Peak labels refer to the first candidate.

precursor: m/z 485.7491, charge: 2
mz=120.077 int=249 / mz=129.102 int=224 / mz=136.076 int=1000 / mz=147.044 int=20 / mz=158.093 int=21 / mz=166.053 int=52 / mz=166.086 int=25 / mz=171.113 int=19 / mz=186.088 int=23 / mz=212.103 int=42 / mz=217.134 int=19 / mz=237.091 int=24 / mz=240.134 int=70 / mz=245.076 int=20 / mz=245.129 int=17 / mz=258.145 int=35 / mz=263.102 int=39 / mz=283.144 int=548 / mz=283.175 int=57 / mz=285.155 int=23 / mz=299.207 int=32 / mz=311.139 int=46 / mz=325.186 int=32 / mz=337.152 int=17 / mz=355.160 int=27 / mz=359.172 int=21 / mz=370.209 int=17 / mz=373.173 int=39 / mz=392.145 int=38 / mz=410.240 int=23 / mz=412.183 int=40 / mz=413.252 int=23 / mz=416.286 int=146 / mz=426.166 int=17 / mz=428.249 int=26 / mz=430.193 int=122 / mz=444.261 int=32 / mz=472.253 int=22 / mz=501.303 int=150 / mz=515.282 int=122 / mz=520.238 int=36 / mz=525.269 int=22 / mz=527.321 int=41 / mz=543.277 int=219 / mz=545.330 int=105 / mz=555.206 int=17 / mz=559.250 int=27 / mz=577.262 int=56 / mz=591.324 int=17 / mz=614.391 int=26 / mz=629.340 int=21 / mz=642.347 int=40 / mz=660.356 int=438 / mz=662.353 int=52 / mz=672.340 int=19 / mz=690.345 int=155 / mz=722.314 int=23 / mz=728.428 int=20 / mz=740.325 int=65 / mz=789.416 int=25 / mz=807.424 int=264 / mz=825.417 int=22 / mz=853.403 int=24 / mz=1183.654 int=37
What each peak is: 136.076 [Imm-Y], 283.144 [a(2)+], 660.356 [y(6)+], 807.424 [y(7)+], 416.286 [y(4)+], 430.193 [internal DEKG], 545.330 [y(5)+], 240.134 [internal EK-H2O], 740.325 [b(6)+], 311.139 [b(2)+], 527.321 [y(5)-H2O+], 642.347 [y(6)-H2O+], 263.102 [internal FD], 373.173 [internal DEK], 392.145 [internal FDE], 520.238 [internal FDEK], 258.145 [internal EK], 299.207 [internal KGL], 355.160 [internal DEK-H2O], 428.249 [internal EKGL], 789.416 [y(7)-H2O+], 853.403 [b(7)+], 722.314 [b(6)-H2O+], 825.417 [a(7)+], 245.076 [internal DE], 171.113 [internal GL], 426.166 [b(3)+], 555.206 [b(4)+]
Likeliest peptide: YFDEKGLV
Estimated confidence: 0.99
Not ruled out: none
Elemental formula: C46H67N9O14 | Theoretical neutral mass: 969.4807 Da | Protein: DNA-directed RNA polymerase II subunit RPB2 (POLR2B, P30876) | Protein positions: 33-40 | Residues the ladder does not order: K5-G6

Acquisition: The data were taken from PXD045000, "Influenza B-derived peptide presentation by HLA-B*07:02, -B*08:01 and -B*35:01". Derived from Homo sapiens. Conditions of this sample: strain: C1R.B*35:01; material: B-lymphoblastoid cells; genotype: transfected with HLA-B*35:01; treatment: uninfected; extract: HLA class I peptides immunopurified with W6/32 antibody; fraction: pool 8. No digest: the peptides were measured without adding a protease. Spectra were acquired on Q Exactive.